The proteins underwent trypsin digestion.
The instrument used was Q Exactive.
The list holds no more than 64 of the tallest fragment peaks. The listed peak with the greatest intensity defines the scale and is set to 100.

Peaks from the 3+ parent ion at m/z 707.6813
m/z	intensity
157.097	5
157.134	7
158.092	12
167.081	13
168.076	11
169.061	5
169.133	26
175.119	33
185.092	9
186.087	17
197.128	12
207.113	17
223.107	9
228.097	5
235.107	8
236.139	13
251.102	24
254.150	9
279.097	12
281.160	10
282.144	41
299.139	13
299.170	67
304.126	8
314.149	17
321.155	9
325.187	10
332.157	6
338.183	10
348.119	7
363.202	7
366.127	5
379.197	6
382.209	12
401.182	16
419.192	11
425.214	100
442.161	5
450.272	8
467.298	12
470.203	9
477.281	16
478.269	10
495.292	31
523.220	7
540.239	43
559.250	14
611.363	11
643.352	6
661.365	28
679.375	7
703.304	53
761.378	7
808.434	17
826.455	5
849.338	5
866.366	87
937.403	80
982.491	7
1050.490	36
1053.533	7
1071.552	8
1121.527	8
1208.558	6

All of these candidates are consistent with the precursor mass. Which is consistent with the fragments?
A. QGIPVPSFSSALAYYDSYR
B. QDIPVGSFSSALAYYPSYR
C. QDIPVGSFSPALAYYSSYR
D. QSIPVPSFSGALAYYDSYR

Final answer: A, QGIPVPSFSSALAYYDSYR.

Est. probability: 99%
Matched peaks:
157.097,int PS-CO
158.092,a2
167.081,int PS-H2O
168.076,b2-H2O
169.061,b2-NH3
169.133,int PV-CO
175.119,y1
185.092,int PS
186.087,b2
197.128,int PV
207.113,int SF-CO
223.107,int SY-CO
235.107,int SF
251.102,int SY
279.097,int YD
281.160,b3-H2O
282.144,b3-NH3
299.170,b3
321.155,y2-NH3
338.183,y2
348.119,int YDS-H2O
366.127,int YDS
379.197,b4-NH3
419.192,int PSFS
425.214,y3
442.161,int YYD
467.298,a5
477.281,b5-H2O
478.269,b5-NH3
495.292,b5
523.220,y4-NH3
540.239,y4
661.365,b7-H2O
679.375,b7
703.304,y5
808.434,b8-H2O
849.338,y6-NH3
866.366,y6
937.403,y7
982.491,b10-H2O
1050.490,y8
1053.533,b11-H2O
1071.552,b11
1121.527,y9
1208.558,y10